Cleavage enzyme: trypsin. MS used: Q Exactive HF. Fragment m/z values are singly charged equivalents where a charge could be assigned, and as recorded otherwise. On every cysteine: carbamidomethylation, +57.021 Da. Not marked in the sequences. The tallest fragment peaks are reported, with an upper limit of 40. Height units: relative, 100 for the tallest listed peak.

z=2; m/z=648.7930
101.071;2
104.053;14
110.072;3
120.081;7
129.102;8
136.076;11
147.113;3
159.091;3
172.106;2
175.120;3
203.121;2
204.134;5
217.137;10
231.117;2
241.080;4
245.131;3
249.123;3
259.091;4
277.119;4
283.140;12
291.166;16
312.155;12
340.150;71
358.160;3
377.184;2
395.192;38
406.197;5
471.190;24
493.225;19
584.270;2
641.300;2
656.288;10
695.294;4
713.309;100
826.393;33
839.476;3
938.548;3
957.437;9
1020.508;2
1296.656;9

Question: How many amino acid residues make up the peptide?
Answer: It has 12 residues.

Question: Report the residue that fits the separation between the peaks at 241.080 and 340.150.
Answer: The two peaks differ by 99.070; this matches valine (V), residue mass 99.068.

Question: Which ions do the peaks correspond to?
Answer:
147.113 y1
204.134 y2
291.166 y3
406.197 y4
493.225 y5
656.288 y6
713.309 y7
826.393 y8
957.437 y9
241.080 b2
340.150 b3
471.190 b4
584.270 b5
641.300 b6
129.102 y1-H2O
695.294 y7-H2O
312.155 a3
203.121 int VM-CO
217.137 int MI-CO
231.117 int VM
245.131 int MI
101.071 imm Q
104.053 imm M
136.076 imm Y

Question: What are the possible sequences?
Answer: [Gln->pyro-Glu]-QEVMIGYSDSGK
Confidence: near certain, 99%

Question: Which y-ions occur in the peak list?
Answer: y1, y2, y3, y4, y5, y6, y7, y8 and y9.

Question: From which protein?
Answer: Phosphoenolpyruvate carboxylase 2 (PPC2, Q5GM68), residues 588 to 599; number of other genes with the same peptide: 7.

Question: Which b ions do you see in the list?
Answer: b2, b3, b4, b5 and b6.